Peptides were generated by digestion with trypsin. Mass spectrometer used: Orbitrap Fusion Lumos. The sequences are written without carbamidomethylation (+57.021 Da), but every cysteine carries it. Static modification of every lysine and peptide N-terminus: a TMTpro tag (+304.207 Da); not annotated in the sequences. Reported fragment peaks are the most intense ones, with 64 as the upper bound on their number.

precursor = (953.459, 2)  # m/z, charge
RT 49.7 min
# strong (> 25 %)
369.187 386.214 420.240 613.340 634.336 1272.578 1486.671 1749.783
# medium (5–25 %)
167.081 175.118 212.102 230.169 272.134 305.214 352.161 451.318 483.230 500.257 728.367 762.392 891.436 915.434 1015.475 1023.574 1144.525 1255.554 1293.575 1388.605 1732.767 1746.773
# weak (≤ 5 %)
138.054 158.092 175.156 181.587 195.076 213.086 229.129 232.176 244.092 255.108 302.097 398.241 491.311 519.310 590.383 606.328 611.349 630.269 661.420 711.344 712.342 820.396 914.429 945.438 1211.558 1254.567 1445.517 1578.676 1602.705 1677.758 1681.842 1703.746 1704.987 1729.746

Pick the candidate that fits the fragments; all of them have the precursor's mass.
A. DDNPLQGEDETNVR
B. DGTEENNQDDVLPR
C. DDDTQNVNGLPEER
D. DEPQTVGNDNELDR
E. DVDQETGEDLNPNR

E
Matches (b and y ions) = 3 for A, 3 for B, 3 for C, 3 for D and 16 for E.

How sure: 99%
Assigned peaks: y5 at 613.340, y11 at 1272.578, b1 at 420.240, y3-NH3 at 369.187, y13 at 1486.671, y3 at 386.214, b3 at 634.336, y9 at 1015.475, y1 at 175.118, y4-NH3 at 483.230, y11-NH3 at 1255.554, y6 at 728.367, int NP at 212.102, b5 at 891.436, b9 at 1293.575, tag ion at 305.214, b4 at 762.392, y2-NH3 at 272.134, y4 at 500.257, y10 at 1144.525, b2 at 519.310, int GED at 302.097, y8 at 914.429, y6-NH3 at 711.344, y1-NH3 at 158.092, int DQ at 244.092, a2 at 491.311, y11-H2O at 1254.567